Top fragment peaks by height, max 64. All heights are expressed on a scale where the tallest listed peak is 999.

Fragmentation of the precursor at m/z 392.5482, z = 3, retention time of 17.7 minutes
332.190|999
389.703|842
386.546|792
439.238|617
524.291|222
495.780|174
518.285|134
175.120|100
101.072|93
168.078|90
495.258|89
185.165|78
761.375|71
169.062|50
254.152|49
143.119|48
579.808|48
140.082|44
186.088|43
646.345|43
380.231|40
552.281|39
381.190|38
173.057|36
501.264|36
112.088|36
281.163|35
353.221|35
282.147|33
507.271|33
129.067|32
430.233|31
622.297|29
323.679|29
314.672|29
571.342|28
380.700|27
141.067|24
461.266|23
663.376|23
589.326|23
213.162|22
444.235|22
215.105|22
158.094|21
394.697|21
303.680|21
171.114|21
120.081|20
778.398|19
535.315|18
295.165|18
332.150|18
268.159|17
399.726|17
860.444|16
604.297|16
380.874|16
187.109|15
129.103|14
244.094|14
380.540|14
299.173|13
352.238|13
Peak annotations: 332.190 y6(2+) | 389.703 y7(2+) | 386.546 prec-H2O(3+) | 439.238 y8(2+) | 524.291 y10(2+) | 495.780 y9(2+) | 518.285 y4-NH3 | 175.120 y1 | 101.072 a1 | 168.078 b2-H2O | 495.258 b5-H2O | 185.165 internal LV-CO | 761.375 y7-NH3 | 169.062 b2-NH3 | 143.119 internal GL-CO | 186.088 b2 | 646.345 y6-NH3 | 380.231 b4-H2O | 552.281 b6-H2O | 381.190 y7-NH3(2+) | 173.057 internal DG | 501.264 b10(2+) | 112.088 imm R-NH3 | 281.163 b3-H2O | 282.147 b3-NH3 | 129.067 internal GA | 430.233 y8-H2O(2+) | 323.679 y6-NH3(2+) | 380.700 y7-H2O(2+) | 461.266 y3-NH3 | 663.376 y6 | 589.326 y5-NH3 | 213.162 internal LV | 215.105 internal VD | 158.094 a2 | 303.680 y5(2+) | 171.114 internal GL | 120.081 imm F | 778.398 y7 | 535.315 y4 | 295.165 y5-NH3(2+) | 268.159 y4(2+) | 860.444 y8-NH3 | 187.109 internal VD-CO | 244.094 internal DGA | 299.173 b3
Likeliest peptide: QGLVDGAGFRR 99%
PTMs: none; Precursor mass error: +1.8 ppm; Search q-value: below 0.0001

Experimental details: Sample details: material: cells; genotype: wild type; treatment: electron donor: methanol; dose: 20 mM; medium: sulfate basal medium with cobalt and vitamin B12; time: mid-exponential phase. For digestion, trypsin was used. The peptide ions were fragmented by HCD; the mass spectrometer was Orbitrap Exploris 480.